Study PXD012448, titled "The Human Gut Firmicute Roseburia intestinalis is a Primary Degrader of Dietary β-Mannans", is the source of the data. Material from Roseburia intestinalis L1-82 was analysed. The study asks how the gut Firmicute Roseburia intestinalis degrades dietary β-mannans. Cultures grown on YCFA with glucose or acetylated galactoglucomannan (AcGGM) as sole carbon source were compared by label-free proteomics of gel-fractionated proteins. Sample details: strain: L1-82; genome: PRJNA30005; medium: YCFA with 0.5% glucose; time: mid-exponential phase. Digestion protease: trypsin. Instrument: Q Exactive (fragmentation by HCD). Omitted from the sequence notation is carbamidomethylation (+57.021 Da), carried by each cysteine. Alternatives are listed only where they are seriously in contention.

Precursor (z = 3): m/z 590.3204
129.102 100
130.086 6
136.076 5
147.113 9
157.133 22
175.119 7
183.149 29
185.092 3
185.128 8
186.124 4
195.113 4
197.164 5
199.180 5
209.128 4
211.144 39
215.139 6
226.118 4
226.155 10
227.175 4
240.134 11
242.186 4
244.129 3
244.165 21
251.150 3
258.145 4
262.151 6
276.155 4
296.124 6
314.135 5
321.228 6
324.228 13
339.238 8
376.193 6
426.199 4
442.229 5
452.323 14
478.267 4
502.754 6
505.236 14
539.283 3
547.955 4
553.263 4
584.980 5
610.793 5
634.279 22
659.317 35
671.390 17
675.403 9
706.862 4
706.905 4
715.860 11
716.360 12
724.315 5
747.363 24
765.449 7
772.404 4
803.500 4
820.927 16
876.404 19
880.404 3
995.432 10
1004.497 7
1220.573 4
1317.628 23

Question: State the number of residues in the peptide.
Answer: Peptide length = 15 residues.

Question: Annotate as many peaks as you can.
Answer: y1 +R at 175.12, y2 +S at 262.15, y3 +N at 376.19, y4 +E at 505.24, y5 +E at 634.28, y6 +L at 747.36, y7 +E at 876.40, y8 +K at 1004.50, y8++ at 502.75, y10 +SE at 1220.57, y10++ at 610.79, y11 +P at 1317.63, y11++ at 659.32, y12++ +L at 715.86, y13++ +I at 772.40, y14++ +P at 820.93, b2 +KP at 226.16, b3 +I at 339.24, b4 +L at 452.32, b7 +PSE at 765.45, b2-NH3 at 209.13, b3-H2O at 321.23, int PSE-H2O at 296.12, int PSE at 314.14, int PIL at 324.23, int PSEK at 442.23, y12++ M+1 at 716.36

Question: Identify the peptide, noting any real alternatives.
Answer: KPILPSEKELEENSR
Confidence: very high